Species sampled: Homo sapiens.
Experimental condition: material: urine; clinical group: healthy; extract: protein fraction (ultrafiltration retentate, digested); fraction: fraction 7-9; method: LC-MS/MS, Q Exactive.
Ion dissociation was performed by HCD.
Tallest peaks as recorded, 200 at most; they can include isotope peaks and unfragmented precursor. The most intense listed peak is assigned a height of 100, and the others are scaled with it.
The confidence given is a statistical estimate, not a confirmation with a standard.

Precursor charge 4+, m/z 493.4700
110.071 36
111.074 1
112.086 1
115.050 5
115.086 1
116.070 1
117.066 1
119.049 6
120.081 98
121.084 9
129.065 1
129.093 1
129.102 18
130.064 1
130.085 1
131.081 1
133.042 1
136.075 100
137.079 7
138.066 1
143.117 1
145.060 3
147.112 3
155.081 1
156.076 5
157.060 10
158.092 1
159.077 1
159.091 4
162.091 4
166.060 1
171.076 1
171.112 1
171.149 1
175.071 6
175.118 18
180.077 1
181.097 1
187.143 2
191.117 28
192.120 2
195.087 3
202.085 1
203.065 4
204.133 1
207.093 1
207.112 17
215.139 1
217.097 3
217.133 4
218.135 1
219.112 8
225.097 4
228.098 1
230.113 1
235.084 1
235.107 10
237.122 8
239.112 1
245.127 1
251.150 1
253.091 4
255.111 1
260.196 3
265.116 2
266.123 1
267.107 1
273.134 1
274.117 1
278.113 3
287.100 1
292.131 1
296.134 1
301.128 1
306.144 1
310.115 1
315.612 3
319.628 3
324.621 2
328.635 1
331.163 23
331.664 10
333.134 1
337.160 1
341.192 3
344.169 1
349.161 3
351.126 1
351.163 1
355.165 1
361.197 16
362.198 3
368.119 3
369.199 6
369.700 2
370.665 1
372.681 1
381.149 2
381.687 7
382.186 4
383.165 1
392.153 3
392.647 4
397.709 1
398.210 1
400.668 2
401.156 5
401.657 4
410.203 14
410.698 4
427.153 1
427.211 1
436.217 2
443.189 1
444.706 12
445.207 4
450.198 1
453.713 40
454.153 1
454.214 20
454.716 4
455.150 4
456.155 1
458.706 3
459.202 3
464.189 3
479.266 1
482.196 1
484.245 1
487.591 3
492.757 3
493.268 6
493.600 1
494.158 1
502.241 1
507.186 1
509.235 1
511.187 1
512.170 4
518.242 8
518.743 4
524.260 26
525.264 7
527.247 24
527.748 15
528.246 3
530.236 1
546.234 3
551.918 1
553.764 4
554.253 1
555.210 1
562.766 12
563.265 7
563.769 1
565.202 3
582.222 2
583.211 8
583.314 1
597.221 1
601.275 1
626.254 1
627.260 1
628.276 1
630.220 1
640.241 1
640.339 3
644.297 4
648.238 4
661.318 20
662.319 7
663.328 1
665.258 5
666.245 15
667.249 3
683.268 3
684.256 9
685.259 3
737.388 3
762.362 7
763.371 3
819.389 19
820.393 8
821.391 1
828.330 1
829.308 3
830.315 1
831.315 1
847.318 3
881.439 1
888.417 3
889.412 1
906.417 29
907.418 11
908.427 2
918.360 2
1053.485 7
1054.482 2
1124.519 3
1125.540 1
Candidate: SDN[Deamidated]HGATYAFSGTHYWR - probable
Bond coverage: 15 of 16 | From protein: Hemopexin (HPX, P02790) | Taxon: Homo sapiens | Residues the ladder does not order: S1-D2
Fragment assignments: 110.071 is imm. H | 111.074 is imm. H M+1 | 112.086 is imm. R-NH3 | 117.066 is internal-SG-CO | 120.081 is imm. F | 121.084 is imm. F M+1 | 129.065 is internal-GA | 131.081 is internal-GT-CO | 136.075 is imm. Y | 137.079 is imm. Y M+1 | 145.060 is internal-SG | 158.092 is y1-NH3 | 159.077 is internal-GT | 159.091 is imm. W | 175.071 is a2 | 175.118 is y1 | 191.117 is internal-AF-CO | 192.120 is internal-AF-CO M+1 | 195.087 is internal-HG | 203.065 is b2 | 207.112 is internal-YA-CO | 219.112 is internal-AF | 225.097 is internal-N[Deamidated]H-CO | 230.113 is internal-GAT | 235.107 is internal-YA | 237.122 is internal-TY-CO | 239.112 is internal-TH | 253.091 is internal-N[Deamidated]H | 265.116 is internal-TY | 266.123 is internal-HGA | 273.134 is internal-HY-CO | 296.134 is internal-GTH | 301.128 is internal-HY | 306.144 is internal-AFS | 310.115 is internal-N[Deamidated]HG | 331.163 is y4++ | 331.664 is y4++ M+1 | 344.169 is y2-NH3 | 361.197 is y2 | 362.198 is y2 M+1 | 368.119 is internal-DN[Deamidated]H | 372.681 is y5-H2O++ | 381.149 is internal-N[Deamidated]HGA | 381.687 is y5++ | 382.186 is y5++ M+1 | 383.165 is internal-SGTH | 427.153 is a4 | 444.706 is y7-H2O++ | 445.207 is y7-H2O++ M+1 | 453.713 is y7++ | 454.214 is y7++ M+1 | 454.716 is y7++ M+2 | 455.150 is b4 | 456.155 is b4 M+1 | 512.170 is b5 | 518.242 is y8-H2O++ | 518.743 is y8-H2O++ M+1 | 524.260 is y3 | 525.264 is y3 M+1 | 527.247 is y8++ | 527.748 is y8++ M+1 | 528.246 is y8++ M+2 | 551.918 is y14+++ | 553.764 is y9-H2O++ | 554.253 is y9-NH3++ | 555.210 is a6 | 562.766 is y9++ | 563.265 is y9++ M+1 | 563.769 is y9++ M+2 | 565.202 is b6-H2O | 583.211 is b6 | 644.297 is y10++ | 661.318 is y4 | 662.319 is y4 M+1 | 663.328 is y4 M+2 | 666.245 is b7-H2O | 667.249 is b7-H2O M+1 | 684.256 is b7 | 685.259 is b7 M+1 | 762.362 is y5 | 763.371 is y5 M+1 | 819.389 is y6 | 820.393 is y6 M+1 | 821.391 is y6 M+2 | 829.308 is b8-H2O | 830.315 is b8-H2O M+1 | 831.315 is b8-H2O M+2 | 847.318 is b8 | 906.417 is y7 | 907.418 is y7 M+1 | 908.427 is y7 M+2 | 918.360 is b9 | 1053.485 is y8 | 1054.482 is y8 M+1 | 1124.519 is y9